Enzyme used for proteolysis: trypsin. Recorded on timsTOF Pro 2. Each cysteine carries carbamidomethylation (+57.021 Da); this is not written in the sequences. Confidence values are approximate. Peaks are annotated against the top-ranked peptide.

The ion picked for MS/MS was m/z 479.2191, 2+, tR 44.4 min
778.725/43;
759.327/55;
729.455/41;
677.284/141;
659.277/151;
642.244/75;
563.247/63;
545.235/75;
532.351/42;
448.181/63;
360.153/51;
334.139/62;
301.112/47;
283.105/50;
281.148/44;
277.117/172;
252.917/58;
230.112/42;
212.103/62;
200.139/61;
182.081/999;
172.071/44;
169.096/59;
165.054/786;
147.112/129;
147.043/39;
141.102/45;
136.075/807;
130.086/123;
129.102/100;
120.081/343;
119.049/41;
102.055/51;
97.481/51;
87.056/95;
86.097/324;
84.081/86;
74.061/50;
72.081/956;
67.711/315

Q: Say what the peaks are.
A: y1 +Y = 182.081; y2 +V = 281.148; b2 +QT = 230.112; b5 +FEG = 563.247; b6 +N = 677.284; b2-H2O = 212.103; b3-NH3 = 360.153; b5-H2O = 545.235; b6-H2O = 659.277; b7-NH3 = 759.327; internal-GN = 172.071; internal-FE = 277.117; internal-EGN-H2O = 283.105; internal-EGN = 301.112; internal-FEG = 334.139; internal-FEGN = 448.181; imm(V) = 72.081; imm(T) = 74.061; imm(N) = 87.056; imm(E) = 102.055; imm(F) = 120.081; imm(Y) = 136.075

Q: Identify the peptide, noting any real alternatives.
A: QTFEGNVY [0.95]

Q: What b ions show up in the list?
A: b2, b5 and b6.